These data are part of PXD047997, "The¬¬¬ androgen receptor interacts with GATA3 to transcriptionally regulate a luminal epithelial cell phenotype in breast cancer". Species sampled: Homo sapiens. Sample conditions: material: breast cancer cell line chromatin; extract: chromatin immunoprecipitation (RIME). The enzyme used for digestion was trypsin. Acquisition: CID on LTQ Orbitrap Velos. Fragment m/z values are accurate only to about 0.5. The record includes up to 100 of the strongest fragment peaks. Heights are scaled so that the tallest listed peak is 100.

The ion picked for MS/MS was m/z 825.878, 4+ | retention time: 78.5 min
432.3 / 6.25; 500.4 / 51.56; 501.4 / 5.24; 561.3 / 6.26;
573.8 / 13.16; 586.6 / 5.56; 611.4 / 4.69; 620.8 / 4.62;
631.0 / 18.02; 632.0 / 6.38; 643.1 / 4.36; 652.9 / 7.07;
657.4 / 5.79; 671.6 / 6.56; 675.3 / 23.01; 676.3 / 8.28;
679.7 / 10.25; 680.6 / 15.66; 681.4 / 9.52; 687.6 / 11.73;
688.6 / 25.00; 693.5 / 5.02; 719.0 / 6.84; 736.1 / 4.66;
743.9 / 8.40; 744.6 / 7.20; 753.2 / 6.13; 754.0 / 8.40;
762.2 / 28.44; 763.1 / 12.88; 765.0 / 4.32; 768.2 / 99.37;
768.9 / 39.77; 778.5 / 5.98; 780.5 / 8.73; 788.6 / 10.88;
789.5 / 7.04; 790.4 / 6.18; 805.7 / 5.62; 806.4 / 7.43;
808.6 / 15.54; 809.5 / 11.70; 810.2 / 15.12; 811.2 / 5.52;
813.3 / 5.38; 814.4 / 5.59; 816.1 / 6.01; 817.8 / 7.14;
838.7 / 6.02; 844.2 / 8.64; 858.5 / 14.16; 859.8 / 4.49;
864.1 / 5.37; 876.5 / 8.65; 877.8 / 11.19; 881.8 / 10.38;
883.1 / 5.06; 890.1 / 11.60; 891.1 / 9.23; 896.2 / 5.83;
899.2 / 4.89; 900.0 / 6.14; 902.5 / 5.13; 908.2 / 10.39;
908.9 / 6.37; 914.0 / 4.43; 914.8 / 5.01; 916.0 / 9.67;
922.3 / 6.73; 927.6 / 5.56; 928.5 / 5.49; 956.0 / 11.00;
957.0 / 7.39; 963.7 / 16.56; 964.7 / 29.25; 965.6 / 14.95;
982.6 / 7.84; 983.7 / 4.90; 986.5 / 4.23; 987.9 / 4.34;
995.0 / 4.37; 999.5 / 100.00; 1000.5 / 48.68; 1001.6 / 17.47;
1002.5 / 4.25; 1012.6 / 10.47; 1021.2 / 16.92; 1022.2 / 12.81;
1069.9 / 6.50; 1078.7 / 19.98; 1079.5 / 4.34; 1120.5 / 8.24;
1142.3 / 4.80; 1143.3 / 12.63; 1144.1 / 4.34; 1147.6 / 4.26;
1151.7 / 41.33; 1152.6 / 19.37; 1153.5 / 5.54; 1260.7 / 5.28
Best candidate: ADNNFNKEQQN(+0.98)AFYEILNM(+15.99)PNLNEEQR
Confidence in the match: 0.40
Other contenders: ADNNFNKEQQ(+0.98)NAFYEILNM(+15.99)PNLNEEQR (confidence 0.20); ADNNFNKEQ(+0.98)QNAFYEILNM(+15.99)PNLNEEQR (confidence 0.10); ADNNFN(+0.98)KEQQNAFYEILNM(+15.99)PNLNEEQR (confidence 0.10)
The doubt is over which residue is modified.
Precursor neutral mass: 3299.483 Da
Fragment assignments under the best match: {"y3": 432.3, "y8++": 500.4, "y4": 561.3, "y9++": 573.8, "y10++": 631.0, "y5": 675.3, "b12++": 688.6, "y12++": 743.9, "b13++": 762.2, "y6": 788.6, "y6 M+1": 789.5, "y13++": 808.6, "y14++": 890.1, "y7": 902.5, "y15++": 963.7, "b16++": 964.7, "y8": 999.5, "y8 M+1": 1000.5, "b17++": 1021.2, "y18++": 1120.5, "b19++": 1151.7, "y10": 1260.7}